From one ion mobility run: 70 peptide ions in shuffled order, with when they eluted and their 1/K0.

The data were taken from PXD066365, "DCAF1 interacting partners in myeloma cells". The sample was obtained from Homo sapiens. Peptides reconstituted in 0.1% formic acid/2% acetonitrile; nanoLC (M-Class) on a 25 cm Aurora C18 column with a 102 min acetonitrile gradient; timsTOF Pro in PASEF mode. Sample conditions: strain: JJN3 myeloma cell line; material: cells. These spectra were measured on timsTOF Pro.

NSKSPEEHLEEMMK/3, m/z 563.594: 55.3 min, 1/K0 0.856
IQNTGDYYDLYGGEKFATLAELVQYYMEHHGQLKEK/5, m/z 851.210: 108.1 min, 1/K0 1.022
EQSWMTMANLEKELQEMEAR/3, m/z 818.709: 106.6 min, 1/K0 1.011
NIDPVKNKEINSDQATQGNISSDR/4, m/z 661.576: 48.2 min, 1/K0 0.879
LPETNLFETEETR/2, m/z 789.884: 76.0 min, 1/K0 1.010
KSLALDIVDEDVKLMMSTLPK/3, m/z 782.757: 113.3 min, 1/K0 1.015
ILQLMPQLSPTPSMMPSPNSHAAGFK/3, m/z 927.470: 96.7 min, 1/K0 1.006
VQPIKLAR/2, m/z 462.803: 37.7 min, 1/K0 0.815
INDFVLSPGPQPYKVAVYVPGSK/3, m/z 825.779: 93.0 min, 1/K0 0.936
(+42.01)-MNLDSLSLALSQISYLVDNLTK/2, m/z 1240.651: 119.7 min, 1/K0 1.443
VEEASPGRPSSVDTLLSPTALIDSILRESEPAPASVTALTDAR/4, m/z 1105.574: 113.8 min, 1/K0 1.012
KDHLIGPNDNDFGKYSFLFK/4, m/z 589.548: 87.7 min, 1/K0 0.848
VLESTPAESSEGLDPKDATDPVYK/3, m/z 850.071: 69.7 min, 1/K0 0.952
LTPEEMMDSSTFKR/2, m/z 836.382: 71.6 min, 1/K0 1.087
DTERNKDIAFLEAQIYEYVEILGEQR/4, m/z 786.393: 114.8 min, 1/K0 0.935
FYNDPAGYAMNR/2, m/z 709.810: 62.5 min, 1/K0 0.953
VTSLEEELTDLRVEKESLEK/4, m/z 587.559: 87.9 min, 1/K0 0.842
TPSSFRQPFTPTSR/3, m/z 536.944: 51.1 min, 1/K0 0.787
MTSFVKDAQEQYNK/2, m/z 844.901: 51.3 min, 1/K0 1.110
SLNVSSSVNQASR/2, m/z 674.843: 43.2 min, 1/K0 0.925
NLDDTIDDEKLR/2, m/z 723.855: 56.3 min, 1/K0 0.977
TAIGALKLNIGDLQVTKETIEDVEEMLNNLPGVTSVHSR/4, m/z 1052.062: 116.5 min, 1/K0 1.165
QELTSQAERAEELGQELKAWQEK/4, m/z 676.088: 87.2 min, 1/K0 0.928
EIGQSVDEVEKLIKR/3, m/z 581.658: 78.9 min, 1/K0 0.830
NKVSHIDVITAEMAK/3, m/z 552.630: 53.6 min, 1/K0 0.821
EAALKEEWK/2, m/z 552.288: 40.3 min, 1/K0 0.879
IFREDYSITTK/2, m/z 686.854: 52.8 min, 1/K0 0.950
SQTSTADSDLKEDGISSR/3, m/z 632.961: 42.1 min, 1/K0 0.830
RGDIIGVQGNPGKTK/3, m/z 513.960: 33.7 min, 1/K0 0.845
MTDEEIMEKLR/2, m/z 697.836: 67.7 min, 1/K0 0.976
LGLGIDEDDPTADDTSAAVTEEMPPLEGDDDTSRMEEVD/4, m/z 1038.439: 102.5 min, 1/K0 1.109
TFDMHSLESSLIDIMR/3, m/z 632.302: 110.7 min, 1/K0 0.899
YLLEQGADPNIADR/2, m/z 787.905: 69.6 min, 1/K0 1.020
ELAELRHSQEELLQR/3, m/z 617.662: 59.8 min, 1/K0 0.849
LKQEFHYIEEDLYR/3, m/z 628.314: 71.6 min, 1/K0 0.842
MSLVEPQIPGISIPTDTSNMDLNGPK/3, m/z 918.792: 104.5 min, 1/K0 1.035
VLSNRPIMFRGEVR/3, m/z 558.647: 51.6 min, 1/K0 0.825
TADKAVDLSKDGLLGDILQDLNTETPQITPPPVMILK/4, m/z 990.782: 115.1 min, 1/K0 1.124
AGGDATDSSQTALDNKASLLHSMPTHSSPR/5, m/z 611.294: 59.5 min, 1/K0 0.890
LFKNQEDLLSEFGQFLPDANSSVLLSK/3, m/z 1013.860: 111.4 min, 1/K0 1.029
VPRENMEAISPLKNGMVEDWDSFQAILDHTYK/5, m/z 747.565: 107.2 min, 1/K0 0.989
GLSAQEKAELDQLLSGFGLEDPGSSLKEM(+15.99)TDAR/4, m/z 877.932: 106.8 min, 1/K0 1.079
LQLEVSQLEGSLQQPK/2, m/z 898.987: 89.1 min, 1/K0 1.098
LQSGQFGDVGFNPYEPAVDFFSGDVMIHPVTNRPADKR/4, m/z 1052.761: 104.9 min, 1/K0 1.112
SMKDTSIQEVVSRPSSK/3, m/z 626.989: 46.5 min, 1/K0 0.891
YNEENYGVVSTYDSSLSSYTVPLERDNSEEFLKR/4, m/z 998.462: 95.8 min, 1/K0 1.066
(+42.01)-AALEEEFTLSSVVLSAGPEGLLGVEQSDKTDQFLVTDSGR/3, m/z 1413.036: 118.9 min, 1/K0 1.259
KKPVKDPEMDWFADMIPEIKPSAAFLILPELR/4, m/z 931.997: 113.1 min, 1/K0 1.038
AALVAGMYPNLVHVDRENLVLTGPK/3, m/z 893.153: 92.6 min, 1/K0 1.104
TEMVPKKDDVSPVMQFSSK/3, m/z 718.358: 62.3 min, 1/K0 0.894
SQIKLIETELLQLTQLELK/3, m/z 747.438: 112.5 min, 1/K0 0.971
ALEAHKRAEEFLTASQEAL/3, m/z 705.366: 75.4 min, 1/K0 0.890
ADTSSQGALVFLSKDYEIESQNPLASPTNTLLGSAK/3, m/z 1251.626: 105.9 min, 1/K0 1.185
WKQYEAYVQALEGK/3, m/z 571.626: 82.2 min, 1/K0 0.833
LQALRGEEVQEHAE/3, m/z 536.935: 43.5 min, 1/K0 0.775
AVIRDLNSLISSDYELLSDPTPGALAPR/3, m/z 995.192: 108.8 min, 1/K0 1.019
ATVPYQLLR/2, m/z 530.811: 70.5 min, 1/K0 0.847
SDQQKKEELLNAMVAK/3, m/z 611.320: 52.5 min, 1/K0 0.854
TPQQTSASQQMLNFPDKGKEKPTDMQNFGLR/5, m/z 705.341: 75.6 min, 1/K0 0.936
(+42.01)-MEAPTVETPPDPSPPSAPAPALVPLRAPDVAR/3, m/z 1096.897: 99.8 min, 1/K0 1.091
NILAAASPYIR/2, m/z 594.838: 79.5 min, 1/K0 0.897
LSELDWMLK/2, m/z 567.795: 93.7 min, 1/K0 0.864
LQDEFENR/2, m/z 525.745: 40.9 min, 1/K0 0.841
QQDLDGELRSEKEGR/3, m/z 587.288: 38.6 min, 1/K0 0.839
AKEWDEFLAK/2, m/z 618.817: 65.8 min, 1/K0 0.902
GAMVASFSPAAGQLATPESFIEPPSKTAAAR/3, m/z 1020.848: 95.0 min, 1/K0 1.023
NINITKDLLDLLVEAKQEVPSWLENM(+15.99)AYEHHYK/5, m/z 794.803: 113.6 min, 1/K0 0.958
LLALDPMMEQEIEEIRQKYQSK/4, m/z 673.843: 101.4 min, 1/K0 0.887
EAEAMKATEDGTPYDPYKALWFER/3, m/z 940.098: 91.0 min, 1/K0 1.008
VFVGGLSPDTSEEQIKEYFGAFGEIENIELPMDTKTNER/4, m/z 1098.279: 111.5 min, 1/K0 1.083